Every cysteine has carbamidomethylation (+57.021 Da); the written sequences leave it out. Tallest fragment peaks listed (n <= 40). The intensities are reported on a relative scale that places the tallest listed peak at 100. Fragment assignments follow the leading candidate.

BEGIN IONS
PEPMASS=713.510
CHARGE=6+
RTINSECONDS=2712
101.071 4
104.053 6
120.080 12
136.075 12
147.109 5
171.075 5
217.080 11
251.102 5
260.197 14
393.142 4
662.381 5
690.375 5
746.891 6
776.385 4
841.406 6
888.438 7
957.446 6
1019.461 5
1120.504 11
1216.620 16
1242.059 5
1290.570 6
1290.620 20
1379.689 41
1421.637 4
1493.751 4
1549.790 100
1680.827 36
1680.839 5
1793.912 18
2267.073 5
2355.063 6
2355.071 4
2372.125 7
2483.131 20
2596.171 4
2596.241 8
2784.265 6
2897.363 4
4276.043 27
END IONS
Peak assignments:
- 1549.790: y14
- 1379.689: y12
- 1680.827: y15
- 4276.043: precursor
- 2483.131: b21
- 1793.912: y16
- 1216.620: y11
- 260.197: y2
- 120.080: immonium F
- 136.075: immonium Y
- 217.080: b2
- 888.438: y16-H2O++
- 2784.265: b24
- 104.053: immonium M
- 2355.063: b20
- 746.891: y13++
- 1242.059: b21++
- 662.381: y6
- 2596.171: b22
- 2897.363: b25
- 393.142: internal YDN
- 101.071: immonium Q
Top candidate: TDYDNFLMAHLINEKDGETFQLMGLYGREPDLSSDIK
Estimated confidence: 0.90
Monoisotopic mass: 4275.0140 Da | Share of listed intensity explained: 76% | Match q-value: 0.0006 | Observed mass: 4275.016 Da

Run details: The sample under study is from Mus musculus. The digesting enzyme was trypsin. Acquisition was done on TripleTOF 5600.